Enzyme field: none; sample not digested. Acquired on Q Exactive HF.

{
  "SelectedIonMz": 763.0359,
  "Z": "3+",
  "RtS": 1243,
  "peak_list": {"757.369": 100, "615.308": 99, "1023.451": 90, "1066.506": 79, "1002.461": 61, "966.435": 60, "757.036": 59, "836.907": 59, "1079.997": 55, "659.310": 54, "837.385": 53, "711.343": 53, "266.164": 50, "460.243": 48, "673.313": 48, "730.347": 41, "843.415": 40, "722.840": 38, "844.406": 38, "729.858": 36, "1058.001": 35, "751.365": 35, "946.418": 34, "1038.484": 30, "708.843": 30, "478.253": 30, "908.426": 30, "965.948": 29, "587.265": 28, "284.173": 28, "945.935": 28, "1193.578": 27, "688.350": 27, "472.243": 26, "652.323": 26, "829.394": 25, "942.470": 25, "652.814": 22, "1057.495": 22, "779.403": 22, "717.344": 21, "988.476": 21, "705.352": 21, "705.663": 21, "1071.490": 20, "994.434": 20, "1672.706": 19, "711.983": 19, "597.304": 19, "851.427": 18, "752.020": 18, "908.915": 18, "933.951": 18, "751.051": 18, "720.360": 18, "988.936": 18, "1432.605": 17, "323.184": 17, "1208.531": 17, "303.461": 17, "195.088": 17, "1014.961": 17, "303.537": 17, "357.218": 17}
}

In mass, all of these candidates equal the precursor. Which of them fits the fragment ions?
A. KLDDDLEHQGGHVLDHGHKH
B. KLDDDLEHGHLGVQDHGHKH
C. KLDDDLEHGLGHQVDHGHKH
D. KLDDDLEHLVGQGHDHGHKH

Candidate A, KLDDDLEHQGGHVLDHGHKH.

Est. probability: 99%
Marked peaks:
195.088 internal GH
266.164 y2-H2O
284.173 y2
323.184 internal GHK
357.218 b3
460.243 y4-H2O
472.243 b4
478.253 y4
587.265 b5
597.304 y11++
615.308 y5
652.323 y12-H2O++
652.814 y12-NH3++
673.313 b12++
722.840 b13++
729.858 y13++
730.347 y6
757.036 precursor-H2O+++
757.369 precursor-NH3+++
779.403 b14++
829.394 b7
836.907 b15++
843.415 y7
844.406 y7 isotope
908.426 y16++
908.915 y16++ isotope
933.951 b17++
942.470 y8
965.948 y17++
966.435 b8
1002.461 b18++
1014.961 y18-NH3++
1023.451 y18++
1057.495 b19-H2O++
1058.001 b19-NH3++
1066.506 b19++
1071.490 y19-NH3++
1079.997 y19++
1193.578 y11
1208.531 b11